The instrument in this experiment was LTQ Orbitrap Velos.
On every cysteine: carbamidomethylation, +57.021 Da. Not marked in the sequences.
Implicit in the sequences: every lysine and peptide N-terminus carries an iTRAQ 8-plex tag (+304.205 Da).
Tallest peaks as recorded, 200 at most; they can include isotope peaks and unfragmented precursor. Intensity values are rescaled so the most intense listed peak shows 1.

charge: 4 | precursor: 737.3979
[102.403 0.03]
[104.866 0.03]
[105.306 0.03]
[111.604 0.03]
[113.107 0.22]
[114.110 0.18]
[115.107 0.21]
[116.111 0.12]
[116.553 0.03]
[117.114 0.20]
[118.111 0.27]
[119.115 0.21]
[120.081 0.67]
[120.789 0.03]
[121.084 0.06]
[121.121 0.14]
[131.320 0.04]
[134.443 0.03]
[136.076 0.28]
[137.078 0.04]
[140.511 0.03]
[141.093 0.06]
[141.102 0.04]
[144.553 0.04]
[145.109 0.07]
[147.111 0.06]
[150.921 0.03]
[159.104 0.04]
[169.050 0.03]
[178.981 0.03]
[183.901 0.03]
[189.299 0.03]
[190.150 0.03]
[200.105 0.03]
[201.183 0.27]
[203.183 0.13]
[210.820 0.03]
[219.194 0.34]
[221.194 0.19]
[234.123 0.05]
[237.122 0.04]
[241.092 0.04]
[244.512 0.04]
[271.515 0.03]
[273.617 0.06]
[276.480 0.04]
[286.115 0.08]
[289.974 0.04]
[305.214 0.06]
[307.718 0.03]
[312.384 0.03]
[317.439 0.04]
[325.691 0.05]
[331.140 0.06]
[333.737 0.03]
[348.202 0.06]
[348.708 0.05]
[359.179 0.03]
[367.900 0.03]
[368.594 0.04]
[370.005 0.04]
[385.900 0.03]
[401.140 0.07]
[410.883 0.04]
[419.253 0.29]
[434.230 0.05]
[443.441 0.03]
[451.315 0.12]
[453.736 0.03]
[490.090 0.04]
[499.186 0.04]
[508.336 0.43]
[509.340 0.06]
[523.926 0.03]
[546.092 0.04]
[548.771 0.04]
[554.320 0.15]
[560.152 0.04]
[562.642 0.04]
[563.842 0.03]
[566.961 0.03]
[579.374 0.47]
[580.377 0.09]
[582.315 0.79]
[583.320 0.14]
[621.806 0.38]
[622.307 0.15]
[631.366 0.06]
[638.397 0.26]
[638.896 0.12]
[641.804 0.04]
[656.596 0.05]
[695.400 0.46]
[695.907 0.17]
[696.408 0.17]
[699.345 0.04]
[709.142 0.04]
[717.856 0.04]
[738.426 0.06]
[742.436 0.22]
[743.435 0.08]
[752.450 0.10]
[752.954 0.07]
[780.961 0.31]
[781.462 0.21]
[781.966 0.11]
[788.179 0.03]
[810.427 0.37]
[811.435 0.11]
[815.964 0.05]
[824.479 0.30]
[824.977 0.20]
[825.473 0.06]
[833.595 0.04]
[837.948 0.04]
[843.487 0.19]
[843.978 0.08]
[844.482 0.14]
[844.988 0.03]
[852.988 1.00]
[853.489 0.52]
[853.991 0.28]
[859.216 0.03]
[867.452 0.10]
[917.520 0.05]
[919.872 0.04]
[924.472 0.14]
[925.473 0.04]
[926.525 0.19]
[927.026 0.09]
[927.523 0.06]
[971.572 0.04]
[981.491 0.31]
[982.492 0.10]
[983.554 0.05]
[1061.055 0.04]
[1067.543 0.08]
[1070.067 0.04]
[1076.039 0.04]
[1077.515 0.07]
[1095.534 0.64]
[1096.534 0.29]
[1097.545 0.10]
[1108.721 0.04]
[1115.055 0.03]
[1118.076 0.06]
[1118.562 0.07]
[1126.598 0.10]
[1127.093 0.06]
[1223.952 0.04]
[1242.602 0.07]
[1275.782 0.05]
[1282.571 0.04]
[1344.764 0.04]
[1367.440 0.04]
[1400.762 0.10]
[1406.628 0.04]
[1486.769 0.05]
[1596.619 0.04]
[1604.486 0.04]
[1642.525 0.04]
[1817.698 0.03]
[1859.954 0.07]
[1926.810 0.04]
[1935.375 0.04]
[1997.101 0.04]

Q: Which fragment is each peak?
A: y11²⁺ = 852.988 | b2 = 582.315 | b8 = 1095.534 | y11²⁺+i = 853.489 | y3 = 579.374 | b3 = 695.400 | y2 = 508.336 | b4 = 810.427 | y9²⁺ = 780.961 | b7 = 981.491 | y10²⁺ = 824.479 | b8+i = 1096.534 | b1 = 419.253 | Imm-Y = 136.076 | y11²⁺+2i = 853.991 | reporter ion = 118.111 | y6²⁺ = 638.397 | reporter ion = 113.107 | y4 = 742.436 | reporter ion = 119.115 | y9²⁺+i = 781.462 | reporter ion = 115.107 | y10²⁺+i = 824.977 | reporter ion = 117.114 | y12²⁺ = 926.525 | y5 = 843.487 | reporter ion = 114.110 | b3+i = 696.408 | a2 = 554.320 | b2+i = 583.320 | reporter ion = 121.121 | y11-H2O²⁺+i = 844.482 | b6 = 924.472 | y1 = 451.315 | y6²⁺+i = 638.896 | reporter ion = 116.111 | b4+i = 811.435 | y9²⁺+2i = 781.966 | b7+i = 982.492 | b8+2i = 1097.545 | y8²⁺ = 752.450 | y17²⁺ = 1126.598 | b5 = 867.452 | y3+i = 580.377 | y12²⁺+i = 927.026 | y4+i = 743.435 | a8 = 1067.543 | y11-H2O²⁺ = 843.978 | int. GGGN = 286.115 | y8²⁺+i = 752.954 | b8-H2O = 1077.515 | y17-NH3²⁺+i = 1118.562 | b9 = 1242.602 | y17-NH3²⁺ = 1118.076 | y17²⁺+i = 1127.093 | y2+i = 509.340 | y10²⁺+2i = 825.473 | y12²⁺+2i = 927.523 | whole tag = 305.214 | y13²⁺ = 983.554 | y10-NH3²⁺ = 815.964 | y12-H2O²⁺ = 917.520 | y6 = 1275.782 | b6+i = 925.473 | Imm-Y+i = 137.078 | y11-H2O²⁺+2i = 844.988

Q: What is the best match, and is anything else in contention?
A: NYIDGGGNFGSGLDKTYAGK
Assignment confidence: 99%
Close rivals: none close

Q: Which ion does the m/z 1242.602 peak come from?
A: The signal at m/z 1242.602 is annotated b9: the first 9 residues (NYIDGGGNF), charge 1+.

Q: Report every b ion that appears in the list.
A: b1, b2, b3, b4, b5, b6, b7, b8 and b9.

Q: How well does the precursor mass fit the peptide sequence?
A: Referenced to the computed m/z of 737.3986, the error is -0.9 ppm.

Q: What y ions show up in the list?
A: y1, y2, y3, y4, y5, y6, y8, y9, y10, y11, y12, y13 and y17.